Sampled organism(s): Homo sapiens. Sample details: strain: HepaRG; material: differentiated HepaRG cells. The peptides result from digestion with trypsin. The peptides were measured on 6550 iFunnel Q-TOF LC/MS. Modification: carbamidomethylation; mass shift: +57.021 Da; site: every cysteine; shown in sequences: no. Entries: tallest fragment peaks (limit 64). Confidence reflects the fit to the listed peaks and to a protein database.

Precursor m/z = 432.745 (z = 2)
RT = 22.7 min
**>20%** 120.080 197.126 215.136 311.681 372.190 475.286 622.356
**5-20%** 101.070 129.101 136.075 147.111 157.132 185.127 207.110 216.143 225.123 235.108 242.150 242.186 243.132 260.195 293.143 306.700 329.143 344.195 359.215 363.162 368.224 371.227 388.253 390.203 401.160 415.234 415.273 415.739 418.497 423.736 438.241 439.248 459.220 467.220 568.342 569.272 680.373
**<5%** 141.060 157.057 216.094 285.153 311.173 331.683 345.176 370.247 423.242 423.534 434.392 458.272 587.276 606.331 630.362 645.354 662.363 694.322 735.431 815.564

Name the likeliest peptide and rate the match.
ELFSQIK, almost certain, 99%

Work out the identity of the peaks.
y4 at 475.286; imm. F at 120.080; y5++ at 311.681; y5 at 622.356; b3-H2O at 372.190; a2 at 215.136; b2-H2O at 225.123; b2 at 243.132; y2 at 260.195; y1 at 147.111; p-H2O++ at 423.736; y3 at 388.253; int FS at 235.108; int QI at 242.150; int FS-CO at 207.110; y6-H2O++ at 359.215; y3-NH3 at 371.227; y2-H2O at 242.186; imm. Q at 101.070; b3 at 390.203; b4-H2O at 459.220; y1-H2O at 129.101; int FSQ at 363.162; y6++ at 368.224; b5-H2O at 587.276; y6 at 735.431; y3-H2O at 370.247

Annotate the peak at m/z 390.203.
Peak m/z 390.203 -> b3: the first 3 residues (ELF), charge 1+.

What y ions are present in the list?
y1, y2, y3, y4, y5 and y6.